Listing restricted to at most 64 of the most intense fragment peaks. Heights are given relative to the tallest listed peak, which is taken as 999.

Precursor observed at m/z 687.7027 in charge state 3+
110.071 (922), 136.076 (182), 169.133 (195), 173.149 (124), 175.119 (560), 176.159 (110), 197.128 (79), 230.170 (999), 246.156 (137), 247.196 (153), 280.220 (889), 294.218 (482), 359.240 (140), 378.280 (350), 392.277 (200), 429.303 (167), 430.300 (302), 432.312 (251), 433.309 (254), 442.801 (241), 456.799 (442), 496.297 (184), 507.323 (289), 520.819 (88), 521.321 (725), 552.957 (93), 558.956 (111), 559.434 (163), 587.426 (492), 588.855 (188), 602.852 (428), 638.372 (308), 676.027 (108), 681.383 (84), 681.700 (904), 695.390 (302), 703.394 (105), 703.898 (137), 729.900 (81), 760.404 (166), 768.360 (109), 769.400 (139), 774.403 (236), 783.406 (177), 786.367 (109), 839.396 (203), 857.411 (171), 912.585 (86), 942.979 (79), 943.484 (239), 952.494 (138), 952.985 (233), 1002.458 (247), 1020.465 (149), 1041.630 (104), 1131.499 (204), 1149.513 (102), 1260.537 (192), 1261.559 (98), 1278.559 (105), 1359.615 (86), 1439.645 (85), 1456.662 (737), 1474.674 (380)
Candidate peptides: unassigned

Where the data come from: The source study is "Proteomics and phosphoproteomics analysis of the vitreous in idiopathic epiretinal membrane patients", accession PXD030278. Taxon: Homo sapiens. The sample: material: vitreous humor. enzyme=trypsin. For these measurements the instrument was Orbitrap Exploris 480 and fragmentation was done by HCD.